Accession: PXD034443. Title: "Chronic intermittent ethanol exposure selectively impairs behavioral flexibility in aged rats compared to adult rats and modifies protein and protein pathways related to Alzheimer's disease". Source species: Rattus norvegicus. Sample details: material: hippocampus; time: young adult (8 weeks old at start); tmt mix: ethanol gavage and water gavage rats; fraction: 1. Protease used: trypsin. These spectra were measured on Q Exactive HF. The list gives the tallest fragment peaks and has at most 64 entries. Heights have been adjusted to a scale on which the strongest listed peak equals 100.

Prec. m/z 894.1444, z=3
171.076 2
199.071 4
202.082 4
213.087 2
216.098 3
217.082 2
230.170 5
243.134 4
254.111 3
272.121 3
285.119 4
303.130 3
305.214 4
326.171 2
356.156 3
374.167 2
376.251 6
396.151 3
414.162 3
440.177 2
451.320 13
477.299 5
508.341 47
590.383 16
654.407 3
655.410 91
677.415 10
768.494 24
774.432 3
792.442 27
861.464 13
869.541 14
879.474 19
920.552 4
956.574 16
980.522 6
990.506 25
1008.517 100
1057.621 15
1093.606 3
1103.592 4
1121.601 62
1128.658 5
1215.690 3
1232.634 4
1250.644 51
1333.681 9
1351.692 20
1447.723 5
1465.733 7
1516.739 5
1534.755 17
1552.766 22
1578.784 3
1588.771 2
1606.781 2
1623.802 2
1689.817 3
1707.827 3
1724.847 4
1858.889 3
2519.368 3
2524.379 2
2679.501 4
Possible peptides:
1. [+304.2071]-ATLSDSEIETNSATSTIFGK[+304.2071]	99%
Calculated monoisotopic mass: 2679.4100 Da
Bonds covered: 19 of 19
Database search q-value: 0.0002
From protein: MAP kinase-activating death domain protein (Madd, O08873)
Taxon: Rattus norvegicus
Neutral mass: 2679.411 Da
Order taken from the database: none
Marked peaks:
ion	m/z
SE-H2O internal	199.07
NS internal	202.08
TN internal	216.10
SE internal	217.08
EI internal	243.13
TNS-H2O internal	285.12
TNS internal	303.13
cleaved tag	305.21
TNSA internal	374.17
b1	376.25
y1	451.32
b2	477.30
y2	508.34
b3	590.38
y3	655.41
b4	677.42
y4	768.49
b5-H2O	774.43
b5	792.44
b6-H2O	861.46
y5	869.54
b6	879.47
y6	956.57
a7	980.52
b7-H2O	990.51
b7	1008.52
y7	1057.62
a8	1093.61
b8-H2O	1103.59
b8	1121.60
y8	1128.66
y9	1215.69
b9-H2O	1232.63
b9	1250.64
b10-H2O	1333.68
b10	1351.69
b11-H2O	1447.72
b11	1465.73
b12-H2O	1534.76
b12	1552.77
b13-NH3	1606.78
b13	1623.80
b14-NH3	1707.83
b14	1724.85